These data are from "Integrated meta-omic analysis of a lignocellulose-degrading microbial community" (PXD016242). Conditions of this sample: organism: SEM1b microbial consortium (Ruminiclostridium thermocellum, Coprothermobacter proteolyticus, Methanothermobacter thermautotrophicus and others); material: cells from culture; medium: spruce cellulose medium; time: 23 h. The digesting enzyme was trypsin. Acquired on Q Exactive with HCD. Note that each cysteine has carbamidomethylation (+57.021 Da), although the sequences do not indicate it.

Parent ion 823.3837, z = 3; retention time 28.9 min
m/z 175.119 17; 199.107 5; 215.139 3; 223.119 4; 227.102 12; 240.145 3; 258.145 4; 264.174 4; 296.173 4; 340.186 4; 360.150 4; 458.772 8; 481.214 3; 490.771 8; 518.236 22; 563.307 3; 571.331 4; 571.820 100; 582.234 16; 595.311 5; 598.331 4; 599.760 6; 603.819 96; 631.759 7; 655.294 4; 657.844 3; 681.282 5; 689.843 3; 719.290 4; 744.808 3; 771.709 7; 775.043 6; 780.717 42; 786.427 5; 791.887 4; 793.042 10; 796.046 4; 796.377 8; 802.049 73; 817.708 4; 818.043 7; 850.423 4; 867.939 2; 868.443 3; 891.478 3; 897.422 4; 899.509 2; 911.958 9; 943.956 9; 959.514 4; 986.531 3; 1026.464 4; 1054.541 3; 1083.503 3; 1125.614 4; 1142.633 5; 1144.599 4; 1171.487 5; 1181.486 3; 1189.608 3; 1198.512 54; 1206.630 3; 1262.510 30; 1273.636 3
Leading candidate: M(ox)RYDHIEEGDPEIFELM(ox)RR
How sure: 90%
Competing matches: none found
Calculated mass: 2467.1260 Da; Mass error: +1.3 ppm; Bond coverage: 8 of 18; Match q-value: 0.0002; Source protein: Serine hydroxymethyltransferase (glyA, B5Y8G6); Protein positions: 1-19; Taxon: Coprothermobacter proteolyticus; Observed mass: 2467.129 Da; Residues the ladder does not order: M1-D4, I6-E7, G9-D10, P11-E12, I13-E15, L16-R18
Labelled peaks:
571.82: y9-CH4SO²⁺
603.82: y9²⁺
802.05: precursor-CH4SO³⁺
1198.51: b10-CH4SO
1262.51: b10
518.24: b4-CH4SO
175.12: y1
582.23: b4
911.96: y15-CH4SO²⁺
943.96: y15²⁺
458.77: y7-CH4SO²⁺
490.77: y7²⁺
818.04: precursor-NH3³⁺+i
631.76: b10²⁺
595.31: y9-NH3²⁺
1142.63: y9-CH4SO
340.19: int. PEI
719.29: b5
264.17: y4-CH4SO²⁺
360.15: b5²⁺
897.42: b7-CH4SO
817.71: precursor-NH3³⁺
296.17: y4²⁺
850.42: y6-NH3
655.29: b5-CH4SO
1026.46: b8-CH4SO
1189.61: y9-NH3
744.81: b12²⁺
481.21: b7²⁺
240.15: b2-CH4SO
1206.63: y9
657.84: y11-CH4SO²⁺
689.84: y11²⁺